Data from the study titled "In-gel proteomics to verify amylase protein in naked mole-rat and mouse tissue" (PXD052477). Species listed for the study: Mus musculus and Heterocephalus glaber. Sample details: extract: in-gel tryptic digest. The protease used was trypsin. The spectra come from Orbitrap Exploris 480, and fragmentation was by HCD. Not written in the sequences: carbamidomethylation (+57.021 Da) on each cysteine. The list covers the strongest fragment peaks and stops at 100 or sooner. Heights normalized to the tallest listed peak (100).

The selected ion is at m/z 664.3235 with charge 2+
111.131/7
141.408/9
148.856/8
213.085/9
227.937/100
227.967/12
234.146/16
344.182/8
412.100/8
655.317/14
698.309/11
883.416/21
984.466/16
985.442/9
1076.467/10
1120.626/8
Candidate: ETLTGKYGEDSK (strong)
Explained intensity: 35%
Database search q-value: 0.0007
Residues the ladder does not order: E1-L3, G5-K6, Y7-D10, S11-K12
Assigned peaks:
213.085,b(2)-18
234.146,y(2)
344.182,b(3)
655.317,prec-18^2+
698.309,y(6)
883.416,y(8)
984.466,y(9)